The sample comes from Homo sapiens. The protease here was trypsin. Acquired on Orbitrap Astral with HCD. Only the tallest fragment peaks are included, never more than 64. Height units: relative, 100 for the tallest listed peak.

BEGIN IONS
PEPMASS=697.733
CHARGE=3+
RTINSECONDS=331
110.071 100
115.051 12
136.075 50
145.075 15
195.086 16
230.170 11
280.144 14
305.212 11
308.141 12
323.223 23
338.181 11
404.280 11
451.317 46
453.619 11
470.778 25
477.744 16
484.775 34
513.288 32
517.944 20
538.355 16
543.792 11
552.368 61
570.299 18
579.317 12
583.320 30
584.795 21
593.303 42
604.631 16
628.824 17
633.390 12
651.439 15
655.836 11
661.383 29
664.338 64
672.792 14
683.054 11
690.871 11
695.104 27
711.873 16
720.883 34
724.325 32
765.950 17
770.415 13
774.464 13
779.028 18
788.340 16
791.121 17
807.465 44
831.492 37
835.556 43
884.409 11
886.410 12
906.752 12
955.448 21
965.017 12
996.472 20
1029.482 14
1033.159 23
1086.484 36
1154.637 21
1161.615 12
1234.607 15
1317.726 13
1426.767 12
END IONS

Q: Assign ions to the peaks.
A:
451.317  y1 +K(tmtpro)
552.368  y2 +T
651.439  y3 +V
835.556  y5 +AL
1317.726  y10
404.280  b1 +(tmtpro)-V
661.383  b3 +QE
774.464  b4 +L
831.492  b5 +G
484.775  b6 2+ +H
513.288  b7 2+ +G
593.303  b8 2+ +C(cam)
628.824  b9 2+ +A
664.338  b10 2+ +A
720.883  b11 2+ +L
770.415  b12 2+ +V
584.795  b8-NH3 2+
655.836  b10-NH3 2+
711.873  b11-H2O 2+
633.390  a3
195.086  internal-GH
110.071  immonium H
305.212  intact tag

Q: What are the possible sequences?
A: (tmtpro)-VQELGHGC(cam)AALVTK(tmtpro)
Confidence: 0.99

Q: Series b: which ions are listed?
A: b1, b3, b4, b5, b6, b7, b8, b9, b10, b11 and b12.

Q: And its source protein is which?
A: Talin-1 (TLN1, Q9Y490), residues 1920 to 1933.

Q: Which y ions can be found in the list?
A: y1, y2, y3, y5 and y10.